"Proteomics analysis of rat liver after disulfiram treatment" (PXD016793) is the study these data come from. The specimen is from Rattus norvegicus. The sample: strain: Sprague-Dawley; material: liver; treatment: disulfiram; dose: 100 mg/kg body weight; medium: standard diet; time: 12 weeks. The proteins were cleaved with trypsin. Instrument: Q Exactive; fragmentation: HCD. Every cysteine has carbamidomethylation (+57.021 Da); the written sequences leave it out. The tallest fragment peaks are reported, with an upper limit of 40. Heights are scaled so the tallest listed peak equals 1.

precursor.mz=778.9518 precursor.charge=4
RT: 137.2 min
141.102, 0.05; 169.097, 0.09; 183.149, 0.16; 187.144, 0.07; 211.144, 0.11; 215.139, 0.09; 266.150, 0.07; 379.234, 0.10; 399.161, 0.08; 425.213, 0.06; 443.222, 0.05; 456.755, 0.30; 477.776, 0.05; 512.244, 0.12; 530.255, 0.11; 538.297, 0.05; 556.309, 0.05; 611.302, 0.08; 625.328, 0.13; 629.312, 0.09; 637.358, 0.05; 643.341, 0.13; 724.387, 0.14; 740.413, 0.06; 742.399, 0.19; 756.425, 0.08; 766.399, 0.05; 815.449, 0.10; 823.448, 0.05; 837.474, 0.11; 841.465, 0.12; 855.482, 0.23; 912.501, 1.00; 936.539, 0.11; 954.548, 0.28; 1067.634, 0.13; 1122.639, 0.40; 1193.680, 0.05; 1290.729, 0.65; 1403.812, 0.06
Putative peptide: LTADDLLLVLISGGGSALLPAPIPPVTLEEK
Confidence in the match: fairly high, 90%
Lower-ranked matches: none
Chemical formula: C143H242N32O44
Calculated mass: 3111.7683 Da
Mass error: +3.2 ppm
Intensity explained: 80%
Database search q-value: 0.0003
Precursor neutral mass: 3111.778 Da
Order not shown by the fragments: L1-T2, A3-L6, I11-L18, P22-I23, P25-K31
Annotation:
815.449,y7
912.501,y8 +P
456.755,y8++
1122.639,y10 +PI
1193.680,y11 +A
1290.729,y12 +P
1403.812,y13 +L
215.139,b2 +LT
629.312,b6
742.399,b7 +L
855.482,b8 +L
954.548,b9 +V
1067.634,b10 +L
637.358,y12-NH3++
611.302,b6-H2O
724.387,b7-H2O
837.474,b8-H2O
936.539,b9-H2O
187.144,a2
141.102,int PA-CO
169.097,int PA
183.149,int LP-CO
211.144,int LP
266.150,int PAP
379.234,int LPAP